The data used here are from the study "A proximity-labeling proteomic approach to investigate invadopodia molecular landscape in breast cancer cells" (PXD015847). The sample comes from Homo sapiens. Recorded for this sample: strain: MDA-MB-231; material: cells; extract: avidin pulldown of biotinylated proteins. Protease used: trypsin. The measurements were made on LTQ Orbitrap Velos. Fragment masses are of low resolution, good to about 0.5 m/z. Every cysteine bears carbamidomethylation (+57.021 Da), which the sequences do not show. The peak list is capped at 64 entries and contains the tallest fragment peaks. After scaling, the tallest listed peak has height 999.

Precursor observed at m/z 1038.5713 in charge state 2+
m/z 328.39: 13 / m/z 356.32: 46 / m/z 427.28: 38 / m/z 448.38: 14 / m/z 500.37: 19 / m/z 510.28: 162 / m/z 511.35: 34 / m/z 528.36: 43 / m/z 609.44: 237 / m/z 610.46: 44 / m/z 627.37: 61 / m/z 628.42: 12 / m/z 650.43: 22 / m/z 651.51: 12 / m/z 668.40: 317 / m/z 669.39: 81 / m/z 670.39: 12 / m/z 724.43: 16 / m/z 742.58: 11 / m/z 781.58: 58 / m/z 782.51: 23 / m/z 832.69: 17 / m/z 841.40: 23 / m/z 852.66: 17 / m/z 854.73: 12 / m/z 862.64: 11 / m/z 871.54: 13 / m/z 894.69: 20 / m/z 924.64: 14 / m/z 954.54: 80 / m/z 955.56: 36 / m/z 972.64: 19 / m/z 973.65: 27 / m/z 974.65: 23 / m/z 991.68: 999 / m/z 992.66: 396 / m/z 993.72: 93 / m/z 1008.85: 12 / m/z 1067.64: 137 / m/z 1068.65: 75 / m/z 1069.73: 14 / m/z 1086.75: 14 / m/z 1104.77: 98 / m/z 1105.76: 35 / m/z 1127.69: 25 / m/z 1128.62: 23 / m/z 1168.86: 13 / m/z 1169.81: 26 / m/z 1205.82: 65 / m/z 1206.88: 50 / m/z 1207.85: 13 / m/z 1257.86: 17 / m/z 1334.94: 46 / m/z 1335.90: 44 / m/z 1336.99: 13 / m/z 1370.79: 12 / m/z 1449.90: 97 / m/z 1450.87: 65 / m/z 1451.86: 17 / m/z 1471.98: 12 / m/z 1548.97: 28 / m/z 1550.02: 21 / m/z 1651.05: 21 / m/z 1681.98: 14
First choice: (fo)-TLLATVDETIPLLPASTHR (prob. 60%); or T(fo)LLATVDETIPLLPASTHR (prob. 15%)
These differ only in where the modification sits.
Neutral mass: 2075.128 Da
Annotation (first sequence):
356.32  b3
427.28  b4
510.28  b5-H2O
528.36  b5
609.44  b6-H2O
627.37  b6
628.42  b6 M+1
650.43  y6-H2O
668.40  y6
669.39  y6 M+1
781.58  y7
782.51  y7 M+1
871.54  b8
894.69  y8
954.54  b9-H2O
955.56  b9-H2O M+1
972.64  b9
973.65  y9-H2O
991.68  y9
992.66  y9 M+1
1067.64  b10-H2O
1086.75  y10-H2O
1104.77  y10
1105.76  y10 M+1
1205.82  y11
1206.88  y11 M+1
1334.94  y12
1335.90  y12 M+1
1449.90  y13
1450.87  y13 M+1